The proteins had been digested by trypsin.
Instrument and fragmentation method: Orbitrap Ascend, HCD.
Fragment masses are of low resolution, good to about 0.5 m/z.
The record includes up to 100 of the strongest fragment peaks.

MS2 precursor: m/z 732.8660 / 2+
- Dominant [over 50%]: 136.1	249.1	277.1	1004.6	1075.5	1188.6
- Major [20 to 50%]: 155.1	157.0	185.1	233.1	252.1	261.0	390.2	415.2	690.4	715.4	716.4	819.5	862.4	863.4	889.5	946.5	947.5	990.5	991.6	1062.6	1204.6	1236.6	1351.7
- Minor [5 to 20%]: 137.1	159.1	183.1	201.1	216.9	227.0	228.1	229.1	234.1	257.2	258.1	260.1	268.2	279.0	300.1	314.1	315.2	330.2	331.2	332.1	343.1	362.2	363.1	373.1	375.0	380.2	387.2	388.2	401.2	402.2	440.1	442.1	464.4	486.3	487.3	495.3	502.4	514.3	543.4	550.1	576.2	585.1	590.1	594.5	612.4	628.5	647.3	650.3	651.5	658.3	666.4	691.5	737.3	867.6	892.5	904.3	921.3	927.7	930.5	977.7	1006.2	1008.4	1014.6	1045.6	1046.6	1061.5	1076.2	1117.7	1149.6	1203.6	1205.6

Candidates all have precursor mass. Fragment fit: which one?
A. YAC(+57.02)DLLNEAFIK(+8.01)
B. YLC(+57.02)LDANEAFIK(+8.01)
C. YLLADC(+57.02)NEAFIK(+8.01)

Candidate C: YLLADC(+57.02)NEAFIK(+8.01).

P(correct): 99%
Labelled peaks: y1 at 155.1 | a2 at 249.1 | y2 at 268.2 | b2 at 277.1 | a3 at 362.2 | b3 at 390.2 | y3 at 415.2 | y4 at 486.3 | b5 at 576.2 | y11 2+ at 651.5 | y7 at 889.5 | y8 at 1004.6 | y9 at 1075.5 | y10 at 1188.6